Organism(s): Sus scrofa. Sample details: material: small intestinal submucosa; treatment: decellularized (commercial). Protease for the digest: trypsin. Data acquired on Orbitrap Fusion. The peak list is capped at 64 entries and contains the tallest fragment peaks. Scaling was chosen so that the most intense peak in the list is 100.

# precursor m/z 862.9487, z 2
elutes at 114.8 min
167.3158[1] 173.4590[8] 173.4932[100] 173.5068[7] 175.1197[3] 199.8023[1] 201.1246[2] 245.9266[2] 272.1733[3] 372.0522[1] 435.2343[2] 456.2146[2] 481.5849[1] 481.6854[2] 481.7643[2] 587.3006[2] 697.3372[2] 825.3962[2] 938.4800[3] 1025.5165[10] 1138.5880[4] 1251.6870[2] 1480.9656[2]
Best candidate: SLSDALISLQM[Dioxidation]VYPR
Chance of being right: 0.90
Elemental formula: C75H125N19O25S; Monoisotopic mass: 1723.8815 Da; Precursor error: +0.8 ppm; Intensity explained: 22%; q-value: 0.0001; Protein match: Nck-associated protein 1 (NCKAP1, A0A8D1MVJ5); Taxon: Sus scrofa; Precursor neutral mass: 1723.883 Da
Matched peaks:
167.3158[1] [?] 173.4590[8] [?] 173.4932[100] [?] 173.5068[7] [?] 175.1197[3] [y1] 199.8023[1] [?] 201.1246[2] [b2] 245.9266[2] [?] 272.1733[3] [y2] 372.0522[1] [?] 435.2343[2] [y3] 456.2146[2] [b5-H2O] 481.5849[1] [?] 481.6854[2] [?] 481.7643[2] [?] 587.3006[2] [b6] 697.3372[2] [y5] 825.3962[2] [y6] 938.4800[3] [y7] 1025.5165[10] [y8] 1138.5880[4] [y9] 1251.6870[2] [y10] 1480.9656[2] [?]